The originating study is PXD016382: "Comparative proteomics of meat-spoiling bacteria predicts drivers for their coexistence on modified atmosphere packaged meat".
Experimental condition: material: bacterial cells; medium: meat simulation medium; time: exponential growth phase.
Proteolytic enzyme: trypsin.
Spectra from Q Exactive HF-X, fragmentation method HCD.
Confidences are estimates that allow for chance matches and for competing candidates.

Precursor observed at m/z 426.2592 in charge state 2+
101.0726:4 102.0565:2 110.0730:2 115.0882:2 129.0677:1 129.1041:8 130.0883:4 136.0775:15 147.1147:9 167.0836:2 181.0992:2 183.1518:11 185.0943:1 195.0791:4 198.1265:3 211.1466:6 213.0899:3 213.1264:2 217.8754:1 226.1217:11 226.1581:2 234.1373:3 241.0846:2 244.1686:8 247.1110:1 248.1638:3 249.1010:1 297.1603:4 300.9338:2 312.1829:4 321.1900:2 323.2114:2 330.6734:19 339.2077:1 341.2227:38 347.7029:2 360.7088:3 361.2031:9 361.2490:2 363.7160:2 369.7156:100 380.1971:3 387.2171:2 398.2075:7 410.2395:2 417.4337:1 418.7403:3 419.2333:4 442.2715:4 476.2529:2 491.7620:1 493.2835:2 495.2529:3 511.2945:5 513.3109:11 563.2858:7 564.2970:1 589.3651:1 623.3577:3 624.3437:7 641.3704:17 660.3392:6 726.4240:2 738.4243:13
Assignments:
147.1147,y1 +K
244.1686,y2 +P
341.2227,y3 +P
442.2715,y4 +T
513.3109,y5 +A
641.3704,y6 +Q
321.1900,y6(2+)
738.4243,y7 +P
369.7156,y7(2+)
211.1466,b2 +LP
339.2077,b3 +Q
511.2945,b5 +AT
129.1041,y1-H2O
130.0883,y1-NH3
226.1581,y2-H2O
323.2114,y3-H2O
213.1264,y4-NH3(2+)
623.3577,y6-H2O
624.3437,y6-NH3
312.1829,y6-H2O(2+)
360.7088,y7-H2O(2+)
361.2031,y7-NH3(2+)
493.2835,b5-H2O
183.1518,a2
198.1265,int(PQ-CO)
226.1217,int(PQ)
297.1603,int(PQA)
398.2075,int(PQAT)
101.0726,Imm-Q
What it could be:
1. LPQATPPK [near certain, 99%]
Chemical formula: C39H66N10O11
Monoisotopic mass: 850.4913 Da
Precursor mass error: +14.8 ppm
Bond coverage: 7 of 7
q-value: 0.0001
Measured neutral mass: 850.504 Da
Order taken from the database: none